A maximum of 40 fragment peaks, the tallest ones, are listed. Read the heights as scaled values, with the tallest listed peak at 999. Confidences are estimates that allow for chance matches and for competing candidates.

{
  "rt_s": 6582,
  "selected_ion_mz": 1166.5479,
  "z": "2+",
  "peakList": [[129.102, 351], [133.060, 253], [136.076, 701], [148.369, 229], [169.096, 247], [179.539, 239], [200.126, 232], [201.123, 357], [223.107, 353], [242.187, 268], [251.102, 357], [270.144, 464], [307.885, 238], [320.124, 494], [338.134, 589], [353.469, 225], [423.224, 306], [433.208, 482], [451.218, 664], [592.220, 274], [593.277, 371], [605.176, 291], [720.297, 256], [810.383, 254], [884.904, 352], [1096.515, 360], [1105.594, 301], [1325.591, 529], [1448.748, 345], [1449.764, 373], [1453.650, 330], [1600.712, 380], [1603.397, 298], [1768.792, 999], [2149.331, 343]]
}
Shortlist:
- ISSYLPAFQNDFENLSTEEK (prob. 90%)
Molecular formula: C104H154N24O37
Error: -4.0 ppm
Bond coverage: 8 of 19
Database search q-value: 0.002
Protein's organism: Homo sapiens
Fragment matches: y5 at 593.277; y9 at 1096.515; y11 at 1325.591; y12 at 1453.650; y13 at 1600.712; y15 at 1768.792; y15(2+) at 884.904; b2 at 201.123; b4 at 451.218; y1-H2O at 129.102; b3-H2O at 270.144; b4-H2O at 433.208; a4 at 423.224; internal PA at 169.096; internal SY-CO at 223.107; internal SY at 251.102; internal SSY-H2O at 320.124; internal SSY at 338.134; immonium Y at 136.076

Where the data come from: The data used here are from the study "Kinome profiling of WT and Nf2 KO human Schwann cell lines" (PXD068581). Organism of origin: Homo sapiens. Conditions of this sample: strain: hTERT ipn02.3 2lambda Schwann cell line; material: cultured Schwann cells; genotype: NF2 knockout; clone: NF2 knockout clone 3; medium: DMEM with 10% fetal bovine serum; extract: multiplexed kinase inhibitor bead (MIB) enrichment. Protein cleavage by trypsin. For these measurements the instrument was Q Exactive HF and fragmentation was done by HCD.